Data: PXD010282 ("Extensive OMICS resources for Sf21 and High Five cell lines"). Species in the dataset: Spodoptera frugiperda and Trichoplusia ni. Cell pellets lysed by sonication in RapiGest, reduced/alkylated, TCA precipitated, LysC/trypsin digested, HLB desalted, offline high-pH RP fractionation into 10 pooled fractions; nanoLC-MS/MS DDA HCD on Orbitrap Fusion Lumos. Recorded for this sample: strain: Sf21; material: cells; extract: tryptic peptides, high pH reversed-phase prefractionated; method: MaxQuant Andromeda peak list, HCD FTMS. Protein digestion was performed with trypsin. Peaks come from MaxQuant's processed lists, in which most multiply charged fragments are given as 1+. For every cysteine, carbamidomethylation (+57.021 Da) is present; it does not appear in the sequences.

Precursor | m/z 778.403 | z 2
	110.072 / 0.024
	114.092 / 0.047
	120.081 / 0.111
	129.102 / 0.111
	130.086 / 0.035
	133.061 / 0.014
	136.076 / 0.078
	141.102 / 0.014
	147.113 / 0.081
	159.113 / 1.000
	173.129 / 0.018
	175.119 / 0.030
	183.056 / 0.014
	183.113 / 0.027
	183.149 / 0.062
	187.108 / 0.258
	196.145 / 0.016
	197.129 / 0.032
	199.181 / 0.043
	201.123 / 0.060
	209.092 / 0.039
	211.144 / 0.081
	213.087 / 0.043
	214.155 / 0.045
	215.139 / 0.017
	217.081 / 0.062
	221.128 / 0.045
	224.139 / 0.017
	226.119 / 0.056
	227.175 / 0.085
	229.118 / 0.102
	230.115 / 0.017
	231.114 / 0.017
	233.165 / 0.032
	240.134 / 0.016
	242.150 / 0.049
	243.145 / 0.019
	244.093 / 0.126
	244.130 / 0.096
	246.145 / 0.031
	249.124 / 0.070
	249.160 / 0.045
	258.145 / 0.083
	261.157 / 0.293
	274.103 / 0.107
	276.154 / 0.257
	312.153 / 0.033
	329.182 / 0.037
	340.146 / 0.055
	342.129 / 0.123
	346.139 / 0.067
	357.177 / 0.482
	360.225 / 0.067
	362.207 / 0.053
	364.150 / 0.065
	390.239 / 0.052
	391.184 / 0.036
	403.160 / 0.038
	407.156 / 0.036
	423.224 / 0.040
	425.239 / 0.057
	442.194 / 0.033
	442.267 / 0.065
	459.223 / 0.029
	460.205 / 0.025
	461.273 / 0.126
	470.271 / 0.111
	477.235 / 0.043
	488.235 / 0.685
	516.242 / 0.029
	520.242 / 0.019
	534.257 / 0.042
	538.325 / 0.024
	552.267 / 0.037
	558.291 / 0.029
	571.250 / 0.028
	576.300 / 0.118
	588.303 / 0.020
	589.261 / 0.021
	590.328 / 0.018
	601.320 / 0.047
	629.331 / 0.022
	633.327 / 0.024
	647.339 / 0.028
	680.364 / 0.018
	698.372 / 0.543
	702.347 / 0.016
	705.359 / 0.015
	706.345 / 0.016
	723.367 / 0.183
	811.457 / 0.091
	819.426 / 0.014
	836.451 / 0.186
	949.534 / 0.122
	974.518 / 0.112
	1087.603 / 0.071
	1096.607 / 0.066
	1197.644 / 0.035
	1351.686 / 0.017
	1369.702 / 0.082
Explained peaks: 120.081 (Imm-F); 129.102 (y(1)-H2O); 130.086 (y(1)-NH3); 147.113 (y(1)); 159.113 (a(2)); 187.108 (b(2)); 226.119 (b(3)-H2O); 243.145 (y(2)-H2O); 244.130 (b(3)); 261.157 (y(2)); 274.103 (internal GDT); 346.139 (internal DTF-H2O); 360.225 (y(3)); 362.207 (internal TFL); 364.150 (internal DTF); 442.194 (b(5)-H2O); 460.205 (b(5)); 461.273 (y(4)); 477.235 (internal DTFL); 558.291 (y(5)-H2O); 576.300 (y(5)); 589.261 (b(6)-H2O); 590.328 (y(10)-H2O++); 702.347 (b(7)-H2O); 705.359 (y(6)-H2O); 706.345 (y(6)-NH3); 723.367 (y(6)); 819.426 (y(7)-NH3); 836.451 (y(7)); 949.534 (y(8)); 1096.607 (y(9)); 1197.644 (y(10)); 1351.686 (y(12)-H2O); 1369.702 (y(12))
Sequence: SVGDTFLLFDTVNK, 99%
Modifications: none | Elemental formula: C71H110N16O23 | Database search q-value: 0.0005 | Stretches of unproven order: S1-V2